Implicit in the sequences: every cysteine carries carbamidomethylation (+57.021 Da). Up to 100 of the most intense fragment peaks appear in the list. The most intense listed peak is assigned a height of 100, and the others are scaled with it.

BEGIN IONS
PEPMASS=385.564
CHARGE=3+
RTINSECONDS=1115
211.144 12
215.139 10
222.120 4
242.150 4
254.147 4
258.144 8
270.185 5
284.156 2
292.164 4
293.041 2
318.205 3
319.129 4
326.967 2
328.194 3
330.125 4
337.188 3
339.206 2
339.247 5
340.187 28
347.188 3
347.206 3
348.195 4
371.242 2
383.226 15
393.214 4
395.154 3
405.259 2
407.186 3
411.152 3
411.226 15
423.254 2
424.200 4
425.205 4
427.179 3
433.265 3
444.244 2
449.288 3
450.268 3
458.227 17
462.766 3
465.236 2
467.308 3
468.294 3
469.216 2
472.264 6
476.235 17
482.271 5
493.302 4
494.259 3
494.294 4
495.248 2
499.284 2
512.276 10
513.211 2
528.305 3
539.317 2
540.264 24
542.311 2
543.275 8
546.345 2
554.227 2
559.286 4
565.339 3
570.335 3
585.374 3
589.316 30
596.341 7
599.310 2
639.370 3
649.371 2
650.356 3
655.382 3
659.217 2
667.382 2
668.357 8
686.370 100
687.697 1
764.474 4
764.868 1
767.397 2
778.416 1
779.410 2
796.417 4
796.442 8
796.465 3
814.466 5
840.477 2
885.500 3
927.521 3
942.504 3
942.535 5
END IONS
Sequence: VLGAKPLEAEK (confidence 99%)
Monoisotopic mass: 1153.6707 Da
Share of listed intensity explained: 52%
Backbone bonds with an ion: 8 of 10
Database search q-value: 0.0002
Protein: TonB-dependent outer membrane receptor (CCNA_01738, A0A0H3C848)
Protein positions: 553-563
Species: Caulobacter vibrioides
Measured neutral mass: 1153.670 Da
Marked peaks:
ion	m/z
y3	347.188
y4	476.235
y5	589.316
y6	686.370
y7	814.466
y8	885.500
y9	942.535
y10^2	528.305
b3	270.185
y2-H2O	258.144
y4-H2O	458.227
y6-H2O	668.357
y7-H2O	796.465
y9-H2O^2	462.766
LGA internal	242.150
PLE internal	340.187
PLEA internal	411.226
PLEAE internal	540.264

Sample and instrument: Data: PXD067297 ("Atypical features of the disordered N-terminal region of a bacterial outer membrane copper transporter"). Derived from Caulobacter vibrioides NA1000. Sample conditions: strain: NA1000; medium: PYE. Peptides were generated by digestion with trypsin. The experiment used timsTOF Pro as its mass spectrometer.